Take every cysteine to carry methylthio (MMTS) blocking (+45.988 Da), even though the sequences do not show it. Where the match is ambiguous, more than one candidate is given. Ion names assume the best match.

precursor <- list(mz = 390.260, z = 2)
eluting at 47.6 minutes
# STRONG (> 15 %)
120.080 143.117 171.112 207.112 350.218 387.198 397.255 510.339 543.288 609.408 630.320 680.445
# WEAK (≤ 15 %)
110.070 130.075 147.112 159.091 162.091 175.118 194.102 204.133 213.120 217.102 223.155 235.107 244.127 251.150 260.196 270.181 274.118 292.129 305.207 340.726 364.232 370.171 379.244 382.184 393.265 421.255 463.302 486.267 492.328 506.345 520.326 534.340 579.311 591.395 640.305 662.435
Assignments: [(147.112, "y1 +K"), (260.196, "y2 +L"), (397.255, "y3 +H"), (510.339, "y4 +L"), (609.408, "y5 +V"), (305.207, "y5 2+"), (680.445, "y6 +A"), (340.726, "y6 2+"), (171.112, "b2 +VA"), (270.181, "b3 +V"), (520.326, "b5 +LH"), (379.244, "y3-H2O"), (492.328, "y4-H2O"), (143.117, "a2"), (223.155, "int LH-CO"), (251.150, "int LH"), (350.218, "int VLH"), (364.232, "int LHL"), (421.255, "int AVLH"), (463.302, "int VLHL"), (110.070, "immonium H")]
Rank 1: VAVLHLK - 99%
Modified residues: none | Monoisotopic mass: 778.5065 Da | Bond coverage: 6 of 6

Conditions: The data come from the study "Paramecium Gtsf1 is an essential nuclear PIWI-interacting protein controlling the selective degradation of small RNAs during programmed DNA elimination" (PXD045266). Organism(s): Paramecium triaurelia. Sample conditions: strain: 51; material: whole cells; time: about 1.5 h before onset of autogamy; extract: anti-FLAG immunoprecipitation. The protease used was trypsin. Acquisition instrument: LTQ Orbitrap Elite.